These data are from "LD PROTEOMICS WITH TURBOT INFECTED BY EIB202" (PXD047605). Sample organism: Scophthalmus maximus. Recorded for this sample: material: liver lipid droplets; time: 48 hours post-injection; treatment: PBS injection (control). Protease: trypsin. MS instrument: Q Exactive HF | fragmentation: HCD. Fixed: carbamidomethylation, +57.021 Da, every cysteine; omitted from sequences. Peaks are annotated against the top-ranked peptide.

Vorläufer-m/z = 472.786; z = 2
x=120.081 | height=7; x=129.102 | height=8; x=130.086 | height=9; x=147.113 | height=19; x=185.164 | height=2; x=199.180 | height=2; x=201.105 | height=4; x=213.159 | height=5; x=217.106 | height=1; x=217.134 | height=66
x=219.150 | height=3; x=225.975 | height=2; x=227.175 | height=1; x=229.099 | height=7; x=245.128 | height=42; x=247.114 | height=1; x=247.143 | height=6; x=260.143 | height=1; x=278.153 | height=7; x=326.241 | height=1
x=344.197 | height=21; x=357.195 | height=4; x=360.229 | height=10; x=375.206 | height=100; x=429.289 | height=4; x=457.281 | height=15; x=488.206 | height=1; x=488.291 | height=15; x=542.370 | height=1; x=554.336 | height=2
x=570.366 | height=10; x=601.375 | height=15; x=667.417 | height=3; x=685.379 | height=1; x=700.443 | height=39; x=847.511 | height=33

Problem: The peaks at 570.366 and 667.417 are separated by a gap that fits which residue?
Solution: The spacing of 97.051 matches proline (P), whose residue mass is 97.053.

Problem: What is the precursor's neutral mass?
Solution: Evaluating 2 × (m/z − 1.00728) gives 943.557 Da.

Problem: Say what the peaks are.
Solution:
ion	m/z
y1 +K	147.113
y2 +M	278.153
y3 +P	375.206
y4 +I	488.291
y5 +I	601.375
y6 +V	700.443
y7 +F	847.511
b2 +PF	245.128
b3 +V	344.197
b4 +I	457.281
b5 +I	570.366
b6 +P	667.417
y1-H2O	129.102
y1-NH3	130.086
y2-H2O	260.143
y3-H2O	357.195
a2	217.134
a4	429.289
a5	542.370
int VI-CO	185.164
int II-CO	199.180
int PM-CO	201.105
int VI	213.159
int FV-CO	219.150
int II	227.175
int PM	229.099
int FV	247.143
int FVI	360.229
immonium F	120.081

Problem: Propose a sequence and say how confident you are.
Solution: PFVIIPMK
Reliability: 0.99

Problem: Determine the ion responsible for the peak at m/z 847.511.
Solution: That's y7 at m/z 847.511, in other words the last 7 residues (FVIIPMK), charge 1+.

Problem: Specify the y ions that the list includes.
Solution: y1, y2, y3, y4, y5, y6 and y7.